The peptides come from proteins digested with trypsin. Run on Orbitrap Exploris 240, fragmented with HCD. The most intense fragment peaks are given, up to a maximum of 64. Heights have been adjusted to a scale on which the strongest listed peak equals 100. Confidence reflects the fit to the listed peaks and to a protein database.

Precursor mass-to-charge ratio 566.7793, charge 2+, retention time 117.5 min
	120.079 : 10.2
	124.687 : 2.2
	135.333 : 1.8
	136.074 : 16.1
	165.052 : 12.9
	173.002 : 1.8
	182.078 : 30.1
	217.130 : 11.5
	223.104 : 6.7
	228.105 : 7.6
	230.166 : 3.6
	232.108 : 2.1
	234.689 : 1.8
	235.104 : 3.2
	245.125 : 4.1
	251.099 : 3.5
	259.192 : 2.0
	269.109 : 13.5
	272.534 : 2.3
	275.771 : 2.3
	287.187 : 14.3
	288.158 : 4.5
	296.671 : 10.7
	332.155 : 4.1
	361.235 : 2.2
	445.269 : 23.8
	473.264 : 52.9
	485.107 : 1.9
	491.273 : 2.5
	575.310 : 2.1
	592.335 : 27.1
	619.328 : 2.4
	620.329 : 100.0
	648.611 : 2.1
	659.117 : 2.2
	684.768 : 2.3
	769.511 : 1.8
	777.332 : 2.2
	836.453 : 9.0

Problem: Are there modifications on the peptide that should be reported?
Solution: Affirmative: a TMT 6/10/11-plex tag on the N-terminus.

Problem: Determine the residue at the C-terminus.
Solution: That is tyrosine (Y).

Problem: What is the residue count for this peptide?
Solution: Number of residues: 7.

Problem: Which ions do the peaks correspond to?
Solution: {"y1 +Y": 182.078, "y2 +S": 269.109, "b1 +(tmt)-G": 287.187, "b2 +W": 473.264, "b3 +F": 620.329, "y2-H2O": 251.099, "a1": 259.192, "a2": 445.269, "a3": 592.335, "int(FP-CO)": 217.130, "int(FS)": 235.104, "int(FP)": 245.125, "int(PFS)": 332.155, "imm. F": 120.079, "imm. Y": 136.074, "whole tag": 230.166}

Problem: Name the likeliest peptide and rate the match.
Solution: (tmt)-GWFPFSY (90%)

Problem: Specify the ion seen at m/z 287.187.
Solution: The signal at m/z 287.187 is annotated b1: the first residue (G), charge 1+.

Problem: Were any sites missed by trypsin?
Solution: Zero missed sites.